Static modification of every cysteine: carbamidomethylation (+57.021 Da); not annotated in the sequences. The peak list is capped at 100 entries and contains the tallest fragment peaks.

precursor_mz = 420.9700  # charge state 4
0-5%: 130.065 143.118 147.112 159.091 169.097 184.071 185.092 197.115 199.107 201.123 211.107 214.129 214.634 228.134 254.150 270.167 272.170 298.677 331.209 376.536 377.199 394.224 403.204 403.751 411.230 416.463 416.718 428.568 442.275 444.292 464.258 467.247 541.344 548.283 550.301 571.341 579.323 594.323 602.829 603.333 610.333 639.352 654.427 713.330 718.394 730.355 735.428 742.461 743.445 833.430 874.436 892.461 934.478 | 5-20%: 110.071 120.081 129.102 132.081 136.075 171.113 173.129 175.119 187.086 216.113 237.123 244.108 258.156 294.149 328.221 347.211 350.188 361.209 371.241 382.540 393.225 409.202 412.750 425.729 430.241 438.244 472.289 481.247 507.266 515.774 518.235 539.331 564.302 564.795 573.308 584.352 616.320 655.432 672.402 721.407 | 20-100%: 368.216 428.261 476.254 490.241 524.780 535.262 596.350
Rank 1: RTYNPPTDFSGLRR at M+1 - 0.90
PTMs: none
Calculated monoisotopic mass: 1678.8540 Da
Cleavages seen: 7 of 13
Protein match: Zinc finger FYVE domain-containing protein 1 (ZFYVE1, Q9HBF4)
Location: 363-376
Organism: Homo sapiens
Order not shown by the fragments: R1-T2, Y3-N4, F9-R13
Assigned peaks: 175.119 -> y(1), 735.428 -> y(6), 368.216 -> y(6)^2+, 425.729 -> y(7)^2+, 476.254 -> y(8)^2+, 524.780 -> y(9)^2+, 350.188 -> y(9)^3+, 573.308 -> y(10)^2+, 382.540 -> y(10)^3+, 258.156 -> b(2), 535.262 -> b(4), 718.394 -> y(6)-NH3, 833.430 -> y(7)-NH3, 934.478 -> y(8)-NH3, 467.247 -> y(8)-H2O^2+, 515.774 -> y(9)-H2O^2+, 564.302 -> y(10)-H2O^2+, 564.795 -> y(10)-NH3^2+, 403.204 -> b(3)-H2O, 518.235 -> b(4)-NH3, 393.225 -> a(3), 507.266 -> a(4), 416.463 -> precursor-NH3^4+, 143.118 -> int(GL-CO), 171.113 -> int(GL), 199.107 -> int(PT), 120.081 -> F immonium, 136.075 -> Y immonium

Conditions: Source species: Homo sapiens. Fragmented by HCD.